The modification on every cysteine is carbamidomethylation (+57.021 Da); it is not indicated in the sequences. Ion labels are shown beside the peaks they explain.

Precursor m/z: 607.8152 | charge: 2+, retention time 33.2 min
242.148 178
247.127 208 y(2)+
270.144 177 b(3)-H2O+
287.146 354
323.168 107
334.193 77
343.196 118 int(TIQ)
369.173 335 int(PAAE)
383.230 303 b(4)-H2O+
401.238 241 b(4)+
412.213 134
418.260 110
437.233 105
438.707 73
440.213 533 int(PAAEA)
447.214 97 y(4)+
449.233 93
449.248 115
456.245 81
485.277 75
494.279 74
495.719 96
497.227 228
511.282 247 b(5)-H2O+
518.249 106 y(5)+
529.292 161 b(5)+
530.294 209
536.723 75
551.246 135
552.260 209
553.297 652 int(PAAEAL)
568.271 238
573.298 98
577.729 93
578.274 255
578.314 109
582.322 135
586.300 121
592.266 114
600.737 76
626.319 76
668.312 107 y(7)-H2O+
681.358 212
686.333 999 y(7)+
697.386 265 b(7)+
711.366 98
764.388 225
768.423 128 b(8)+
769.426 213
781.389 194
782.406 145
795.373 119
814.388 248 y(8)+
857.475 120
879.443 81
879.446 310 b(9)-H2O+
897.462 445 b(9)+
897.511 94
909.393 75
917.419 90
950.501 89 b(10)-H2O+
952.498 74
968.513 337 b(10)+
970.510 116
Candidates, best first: {"SVTIQPAAEALD": 0.99}
Molecular formula: C52H87N13O20; Calculated monoisotopic mass: 1213.6190 Da; Mass error: -2.6 ppm; Explained intensity: 52%; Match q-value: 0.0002; From protein: HesB protein family (CCNA_01934, A0A0H3C942); Protein positions: 122-133; Precursor neutral mass: 1213.616 Da; Order not fixed by the main ion series: S1-I4, P6-A7, L11-D12

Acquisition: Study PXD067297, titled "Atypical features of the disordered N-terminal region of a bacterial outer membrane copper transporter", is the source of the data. Sample source (organism): Caulobacter vibrioides NA1000. Sample details: strain: NA1000; medium: PYE. For digestion, trypsin was used. Acquired on timsTOF Pro.